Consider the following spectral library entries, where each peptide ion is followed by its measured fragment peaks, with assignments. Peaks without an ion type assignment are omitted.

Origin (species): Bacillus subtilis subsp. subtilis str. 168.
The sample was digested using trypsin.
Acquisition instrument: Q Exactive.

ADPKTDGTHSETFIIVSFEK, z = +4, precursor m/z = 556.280
102.056 5 immonium E
110.072 8 immonium H
120.081 93 immonium F
129.103 33 y1-18
130.087 8 y1-17
147.113 29 y1
159.077 10 a2
185.165 17 int IV-28
187.071 13 b2
187.109 5 int VS
207.113 18 int SF-28
213.161 11 int IV
226.155 21 int PK
235.109 15 int SF
249.124 5 int TF
258.146 29 y2-18
276.156 24 y2
277.119 10 int FE
305.166 6 y5^2
364.152 9 int SFE
423.224 24 y3
463.222 6 int VSFE
510.257 87 y4
609.326 100 y5
685.310 17 b7
722.411 61 y6
1010.457 15 b10
1121.487 9 b11-18
1139.505 24 b11
1222.535 68 b12-18
1240.546 62 b12
1359.625 30 a13
1370.601 15 b13-17
1387.619 36 b13
Probability correct: 0.99

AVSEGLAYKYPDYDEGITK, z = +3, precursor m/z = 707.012
102.056 4 immonium E
129.103 46 y1-18
130.086 4 y1-17
136.076 31 immonium Y
143.118 100 a2
147.113 10 y1
171.113 36 b2
185.092 7 int PD-28
189.087 10 int SE-28
201.124 4 y4-17^2
213.087 4 int PD
217.082 12 int SE
242.150 9 int GLA
248.162 15 y2
258.146 7 b3
274.104 17 int SEG
292.166 10 int YK
369.178 5 b4-18
418.266 7 y4
526.265 4 int AYKY
547.308 6 y5
825.395 9 y7
974.965 11 y17^2
1037.482 57 y9
1200.540 17 y10
1328.636 10 y11
1491.699 4 y12
1732.836 10 y15
Probability correct: 0.99